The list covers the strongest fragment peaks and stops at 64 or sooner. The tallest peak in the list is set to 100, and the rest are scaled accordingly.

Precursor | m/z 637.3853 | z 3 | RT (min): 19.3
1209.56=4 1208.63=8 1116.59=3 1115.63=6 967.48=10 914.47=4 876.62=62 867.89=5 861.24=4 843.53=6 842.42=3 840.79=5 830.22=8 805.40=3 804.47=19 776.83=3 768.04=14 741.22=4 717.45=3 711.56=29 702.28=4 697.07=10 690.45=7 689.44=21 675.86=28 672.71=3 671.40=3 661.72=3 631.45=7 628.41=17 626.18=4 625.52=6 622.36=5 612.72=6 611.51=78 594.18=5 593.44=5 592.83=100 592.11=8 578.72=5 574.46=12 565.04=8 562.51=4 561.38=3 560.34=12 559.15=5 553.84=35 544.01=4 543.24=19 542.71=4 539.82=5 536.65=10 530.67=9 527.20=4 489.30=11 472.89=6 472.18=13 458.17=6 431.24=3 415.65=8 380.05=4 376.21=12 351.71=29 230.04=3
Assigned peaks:
  376.21 y1
  489.30 y2
  560.34 y3
  689.44 y4
  804.47 y5
  967.48 y6
  1208.63 y9
  351.71 b2(2+)
  472.18 b5(2+)
  553.84 b6(2+)
  611.51 b7(2+)
  675.86 b8(2+)
  711.56 b9(2+)
  768.04 b10(2+)
  543.24 y3-17
  671.40 y4-18
  561.38 y3 13C
  690.45 y4 13C
  805.40 y5 13C
  1209.56 y9 13C
Suggested sequence: (tmt)-K(tmt)DGALYDEALK(tmt)
Match confidence: 99%
Also possible: none
Chemical formula: C78[13C]12H147N16[15N]3O25 | Calculated monoisotopic mass: 1909.1129 Da | Explained intensity: 47% | Source protein: Anaerobic glycerol-3-phosphate dehydrogenase subunit C (glpC, P0A997) | Species: Escherichia coli | Measured neutral mass: 1909.134 Da | Stretches of unproven order: K1-D2, G3-L5

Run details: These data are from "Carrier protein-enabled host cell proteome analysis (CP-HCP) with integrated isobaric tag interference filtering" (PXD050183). The sample was prepared from Escherichia coli. Cleaved with trypsin. Mass spectrometer Orbitrap Fusion, fragmentation CID. Fragment tolerance: 0.5 m/z.